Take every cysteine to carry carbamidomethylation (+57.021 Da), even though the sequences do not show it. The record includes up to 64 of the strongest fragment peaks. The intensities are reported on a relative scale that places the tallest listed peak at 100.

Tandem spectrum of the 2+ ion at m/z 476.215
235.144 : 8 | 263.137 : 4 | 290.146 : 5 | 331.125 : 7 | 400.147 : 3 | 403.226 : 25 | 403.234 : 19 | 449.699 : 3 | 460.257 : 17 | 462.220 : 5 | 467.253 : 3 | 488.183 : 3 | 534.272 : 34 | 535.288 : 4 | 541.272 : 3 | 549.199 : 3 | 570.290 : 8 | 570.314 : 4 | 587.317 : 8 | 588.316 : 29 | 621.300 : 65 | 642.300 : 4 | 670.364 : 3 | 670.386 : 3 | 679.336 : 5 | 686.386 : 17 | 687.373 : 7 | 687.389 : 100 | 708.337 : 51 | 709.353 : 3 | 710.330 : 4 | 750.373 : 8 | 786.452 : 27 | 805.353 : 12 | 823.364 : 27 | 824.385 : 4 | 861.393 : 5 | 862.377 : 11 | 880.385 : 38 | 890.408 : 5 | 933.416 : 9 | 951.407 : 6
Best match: AGDSSMIDR [secure, 99%]
Mods: none
Formula: C36H62N12O16S
Theoretical neutral mass: 950.4127 Da
Share of listed intensity explained: 45%
Bond coverage: 7 of 8
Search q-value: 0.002
Specificity: one end was not made by the enzyme
Stretches of unproven order: D8-R9
Assigned peaks:
621.300: y5
708.337: y6
880.385: y8
534.272: y4
823.364: y7
403.234: y3
805.353: y7-H2O
862.377: y8-H2O
331.125: b4
290.146: y2
400.147: b5-H2O
549.199: b6

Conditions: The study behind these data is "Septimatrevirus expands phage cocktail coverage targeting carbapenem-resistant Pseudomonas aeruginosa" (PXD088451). The digestion used trypsin. Which instrument? timsTOF HT.